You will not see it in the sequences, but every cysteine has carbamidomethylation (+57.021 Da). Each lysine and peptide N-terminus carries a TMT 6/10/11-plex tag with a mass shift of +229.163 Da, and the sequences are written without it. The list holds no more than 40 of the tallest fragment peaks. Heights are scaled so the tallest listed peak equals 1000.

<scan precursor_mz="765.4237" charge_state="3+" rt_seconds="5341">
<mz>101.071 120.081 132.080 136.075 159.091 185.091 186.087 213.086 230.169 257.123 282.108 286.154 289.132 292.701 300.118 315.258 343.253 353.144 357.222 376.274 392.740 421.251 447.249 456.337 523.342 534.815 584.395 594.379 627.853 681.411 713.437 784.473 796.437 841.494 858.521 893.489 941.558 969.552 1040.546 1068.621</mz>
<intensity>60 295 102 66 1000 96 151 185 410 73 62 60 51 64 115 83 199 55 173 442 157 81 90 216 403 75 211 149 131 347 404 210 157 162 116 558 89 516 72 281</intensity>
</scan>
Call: IIQQ(deam)AGQVWFPDSAFK - almost certain, 99%
Modifications: deamidation on Q4
Formula: C103[13C]8H166N22[15N]2O28
Calculated monoisotopic mass: 2293.2512 Da
Explained intensity: 86%
Cleavages seen: 14 of 15
Species: Mus musculus
Neutral mass: 2293.249 Da
Order not shown by the fragments: W9-F10
Assigned peaks: {"imm. Q": 101.071, "imm. F": 120.081, "imm. W": 159.091, "PD-28 internal": 185.091, "GQ internal": 186.087, "PD internal": 213.086, "intact tag": 230.169, "AGQ internal": 257.123, "PDS-18 internal": 282.108, "VW internal": 286.154, "PDS internal": 300.118, "a1": 315.258, "b1": 343.253, "y1": 376.274, "y6^2": 447.249, "b2": 456.337, "y2": 523.342, "b3": 584.395, "y3": 594.379, "y4": 681.411, "b4": 713.437, "b5": 784.473, "y5": 796.437, "b6": 841.494, "y6": 893.489, "a7": 941.558, "b7": 969.552, "b8": 1068.621}

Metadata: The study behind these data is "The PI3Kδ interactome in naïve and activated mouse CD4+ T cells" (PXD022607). The sample was prepared from Mus musculus. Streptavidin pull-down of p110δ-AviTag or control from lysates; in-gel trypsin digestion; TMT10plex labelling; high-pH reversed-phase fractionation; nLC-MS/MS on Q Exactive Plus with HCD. The sample: material: CD4+ T cell blasts; extract: streptavidin affinity purification; mixed: p110δ-AviTag vs control pull-down, unstimulated vs TCR-stimulated. Peptides were generated by digestion with trypsin. MS instrument: Q Exactive Plus | fragmentation: HCD.